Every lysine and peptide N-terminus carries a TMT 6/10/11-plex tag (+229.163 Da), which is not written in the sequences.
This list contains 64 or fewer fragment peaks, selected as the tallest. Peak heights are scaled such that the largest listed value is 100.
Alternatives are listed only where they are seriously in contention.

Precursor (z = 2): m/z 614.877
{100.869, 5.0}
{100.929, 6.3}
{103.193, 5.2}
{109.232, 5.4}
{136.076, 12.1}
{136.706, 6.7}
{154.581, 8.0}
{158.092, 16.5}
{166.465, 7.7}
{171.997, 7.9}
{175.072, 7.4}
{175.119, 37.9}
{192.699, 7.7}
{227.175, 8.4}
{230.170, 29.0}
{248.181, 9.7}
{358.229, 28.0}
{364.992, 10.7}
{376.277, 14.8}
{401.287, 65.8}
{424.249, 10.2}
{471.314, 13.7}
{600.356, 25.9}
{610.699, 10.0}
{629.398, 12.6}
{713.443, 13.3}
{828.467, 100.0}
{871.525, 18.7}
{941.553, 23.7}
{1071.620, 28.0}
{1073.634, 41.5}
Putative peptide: QIELDLLR [confident]
Modified residues: only the fixed ones
Chemical formula: C52[13C]4H98N13[15N]O16
Theoretical neutral mass: 1227.7390 Da
Matched intensity: 66%
Bonds covered: 7 of 7
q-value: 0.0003
Measured neutral mass: 1227.739 Da
Stretches of unproven order: none
Assignments: {"175.119": "y1", "401.287": "y3", "629.398": "y5", "871.525": "y7", "358.229": "b1", "471.314": "b2", "600.356": "b3", "713.443": "b4", "828.467": "b5", "941.553": "b6", "158.092": "y1-NH3", "227.175": "internal-LL", "230.170": "whole tag"}

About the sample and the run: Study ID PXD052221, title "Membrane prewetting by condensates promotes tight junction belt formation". The sample under study is from Canis lupus familiaris. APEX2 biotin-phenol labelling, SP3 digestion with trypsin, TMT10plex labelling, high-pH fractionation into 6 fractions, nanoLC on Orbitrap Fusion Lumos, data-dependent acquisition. Sample details: strain: MDCK-II. Protein cleavage by trypsin. Measurements were performed with Orbitrap Fusion Lumos as the instrument.